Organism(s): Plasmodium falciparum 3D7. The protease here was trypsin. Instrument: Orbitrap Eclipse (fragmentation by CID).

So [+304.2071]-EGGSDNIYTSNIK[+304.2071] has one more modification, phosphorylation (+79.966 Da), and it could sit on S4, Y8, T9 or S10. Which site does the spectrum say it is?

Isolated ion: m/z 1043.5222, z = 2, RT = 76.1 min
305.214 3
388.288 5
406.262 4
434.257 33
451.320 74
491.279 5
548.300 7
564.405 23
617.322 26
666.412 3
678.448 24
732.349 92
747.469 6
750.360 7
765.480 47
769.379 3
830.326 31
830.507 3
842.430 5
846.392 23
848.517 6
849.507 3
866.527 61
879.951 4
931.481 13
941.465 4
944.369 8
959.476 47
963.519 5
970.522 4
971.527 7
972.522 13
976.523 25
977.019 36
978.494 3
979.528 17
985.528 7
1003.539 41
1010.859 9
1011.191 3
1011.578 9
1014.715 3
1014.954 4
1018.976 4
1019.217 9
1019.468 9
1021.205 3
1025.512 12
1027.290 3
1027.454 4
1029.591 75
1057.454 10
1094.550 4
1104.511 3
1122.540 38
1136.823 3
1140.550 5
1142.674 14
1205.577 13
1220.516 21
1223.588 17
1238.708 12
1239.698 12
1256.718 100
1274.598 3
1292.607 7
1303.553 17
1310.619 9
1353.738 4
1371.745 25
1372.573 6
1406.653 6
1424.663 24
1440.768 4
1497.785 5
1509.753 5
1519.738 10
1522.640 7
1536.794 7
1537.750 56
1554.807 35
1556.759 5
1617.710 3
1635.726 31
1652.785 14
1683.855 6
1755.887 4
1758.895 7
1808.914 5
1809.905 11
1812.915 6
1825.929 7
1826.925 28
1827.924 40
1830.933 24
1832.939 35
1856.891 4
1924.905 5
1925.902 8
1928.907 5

The location is S4: [+304.2071]-EGGS[+79.9663]DNIYTSNIK[+304.2071]. b5 at 830.326, y6 at 1029.591 and y8 at 1256.718: consistent with S4, not with Y8. The site that agrees with y5 at 866.527, y6 at 1029.591 and y8 at 1256.718 is S4 and not T9. The fragment evidence, y5 at 866.527, y6 at 1029.591 and y8 at 1256.718, agrees with S4 but not with S10.

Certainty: confident
Peak labels:
451.32 → y1
564.41 → y2
678.45 → y3
765.48 → y4
866.53 → y5
1029.59 → y6
1142.67 → y7
1256.72 → y8
1371.75 → y9
1652.79 → y12
434.26 → b1
491.28 → b2
548.30 → b3
830.33 → b5
944.37 → b6
1057.45 → b7
1220.52 → b8
1522.64 → b11
1635.73 → b12
747.47 → y4-18
848.52 → y5-18
849.51 → y5-17
1011.58 → y6-18
1238.71 → y8-18
1239.70 → y8-17
1353.74 → y9-18
1440.77 → y10-98
1497.79 → y11-98
1554.81 → y12-98
617.32 → b4-98
732.35 → b5-98
846.39 → b6-98
959.48 → b7-98
1122.54 → b8-98
1223.59 → b9-98
1303.55 → b9-18
1310.62 → b10-98
1424.66 → b11-98
1537.75 → b12-98
1617.71 → b12-18
406.26 → a1
305.21 → tag ion